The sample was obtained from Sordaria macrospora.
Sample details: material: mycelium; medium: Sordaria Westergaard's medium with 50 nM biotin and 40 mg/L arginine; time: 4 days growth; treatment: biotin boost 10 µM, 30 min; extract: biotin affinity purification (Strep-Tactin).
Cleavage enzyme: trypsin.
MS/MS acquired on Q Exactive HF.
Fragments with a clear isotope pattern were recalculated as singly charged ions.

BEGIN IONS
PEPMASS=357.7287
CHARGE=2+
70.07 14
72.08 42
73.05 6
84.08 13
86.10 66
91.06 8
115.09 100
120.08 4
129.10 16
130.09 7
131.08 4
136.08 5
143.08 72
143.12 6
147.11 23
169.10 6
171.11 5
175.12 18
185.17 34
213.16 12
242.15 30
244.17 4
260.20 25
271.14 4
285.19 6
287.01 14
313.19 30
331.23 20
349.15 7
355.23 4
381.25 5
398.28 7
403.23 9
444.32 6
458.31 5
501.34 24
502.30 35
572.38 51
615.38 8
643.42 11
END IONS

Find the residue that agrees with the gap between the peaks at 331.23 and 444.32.
Observed difference: 113.09. Matching residue: leucine or isoleucine (L/I). Residue mass: 113.08.

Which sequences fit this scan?
AAAGIALK [0.99]

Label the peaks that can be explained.
immonium K-NH3 = 84.08, immonium L/I = 86.10, a2 = 115.09, y1-H2O = 129.10, y1-NH3 = 130.09, b2 = 143.08, int(GI-CO) = 143.12, y1 = 147.11, int(GI) = 171.11, int(AGI) = 242.15, y2 = 260.20, b4 = 271.14, int(AAGI) = 313.19, y3 = 331.23, int(GIAL) = 355.23, y4 = 444.32, y5 = 501.34, y6 = 572.38, y7 = 643.42

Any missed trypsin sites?
Missed sites: 0.

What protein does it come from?
Importin-95 (SMACR_05454, A0A8S8ZI08), residues 59 to 66.